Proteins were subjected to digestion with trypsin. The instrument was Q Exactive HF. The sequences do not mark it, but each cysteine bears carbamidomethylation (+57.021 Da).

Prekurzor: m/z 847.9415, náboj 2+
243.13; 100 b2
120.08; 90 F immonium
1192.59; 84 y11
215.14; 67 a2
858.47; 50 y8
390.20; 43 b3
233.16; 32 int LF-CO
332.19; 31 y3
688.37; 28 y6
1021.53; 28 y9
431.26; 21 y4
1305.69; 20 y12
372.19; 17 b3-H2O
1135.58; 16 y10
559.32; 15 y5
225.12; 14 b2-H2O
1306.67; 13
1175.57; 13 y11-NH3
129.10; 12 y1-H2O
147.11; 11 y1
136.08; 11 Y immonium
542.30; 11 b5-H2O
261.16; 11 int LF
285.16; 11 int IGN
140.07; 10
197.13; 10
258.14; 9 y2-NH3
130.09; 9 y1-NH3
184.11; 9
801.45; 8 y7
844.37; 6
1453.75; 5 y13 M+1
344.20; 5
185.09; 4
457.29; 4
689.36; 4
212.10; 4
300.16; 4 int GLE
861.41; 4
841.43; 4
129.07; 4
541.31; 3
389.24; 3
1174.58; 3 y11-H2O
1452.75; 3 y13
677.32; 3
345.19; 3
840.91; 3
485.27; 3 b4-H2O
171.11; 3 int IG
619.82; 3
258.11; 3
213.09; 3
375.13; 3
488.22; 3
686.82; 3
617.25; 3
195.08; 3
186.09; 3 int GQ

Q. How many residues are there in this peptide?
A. Length: 15 residues.

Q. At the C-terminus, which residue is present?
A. The residue is lysine (K).

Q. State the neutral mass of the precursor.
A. Taking the proton mass 1.00728 off the m/z and then multiplying by 2 gives 1693.868 Da.

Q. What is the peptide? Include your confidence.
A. ELFIGNYGLEQVGQK (very strong, 99%)

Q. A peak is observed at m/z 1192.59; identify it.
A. The m/z 1192.59 peak is y11, meaning the last 11 residues (GNYGLEQVGQK), charge 1+.

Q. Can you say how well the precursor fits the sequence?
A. theoretical_mz=847.9410; error=+0.5 ppm.